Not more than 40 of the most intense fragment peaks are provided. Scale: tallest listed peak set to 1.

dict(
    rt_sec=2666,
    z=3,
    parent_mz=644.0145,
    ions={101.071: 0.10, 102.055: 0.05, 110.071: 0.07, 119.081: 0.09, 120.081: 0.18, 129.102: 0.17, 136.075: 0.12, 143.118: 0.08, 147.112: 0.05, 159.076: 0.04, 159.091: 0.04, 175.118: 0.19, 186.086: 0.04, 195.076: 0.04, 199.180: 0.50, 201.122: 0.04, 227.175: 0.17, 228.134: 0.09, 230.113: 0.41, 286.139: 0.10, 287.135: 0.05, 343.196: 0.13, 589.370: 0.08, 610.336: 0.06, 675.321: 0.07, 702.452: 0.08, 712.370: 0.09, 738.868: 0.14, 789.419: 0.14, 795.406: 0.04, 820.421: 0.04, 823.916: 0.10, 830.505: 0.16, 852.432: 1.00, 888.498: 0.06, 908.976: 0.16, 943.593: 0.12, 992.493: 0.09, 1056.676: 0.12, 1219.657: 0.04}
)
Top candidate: LLGGLGGRVDGFLGQWER
Reliability: 90%
Runners-up: nothing close
Elemental formula: C87H136N26O24 | Calculated mass: 1929.0221 Da | Precursor error: -0.2 ppm | Bonds covered: 8 of 17 | Protein's organism: Homo sapiens | Measured neutral mass: 1929.022 Da | Residues whose order the peaks leave open: G6-D10, G11-L13, G14-E17
Explained peaks: 101.07 immonium Q, 102.06 immonium E, 120.08 immonium F, 159.09 immonium W, 175.12 y1, 186.09 internal-GQ, 199.18 a2, 227.18 b2, 228.13 internal-LGG, 287.14 y2-NH3, 675.32 y5, 738.87 y13++, 795.41 y14++, 823.92 y15++, 852.43 y16++, 908.98 y17++, 992.49 y8

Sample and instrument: The sample analysed here came from Homo sapiens. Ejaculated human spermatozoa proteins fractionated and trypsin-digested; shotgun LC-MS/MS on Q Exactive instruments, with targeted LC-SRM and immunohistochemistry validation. Conditions of this sample: material: ejaculated spermatozoa. Peptides were generated by digestion with trypsin. The technique used to fragment the peptides was HCD.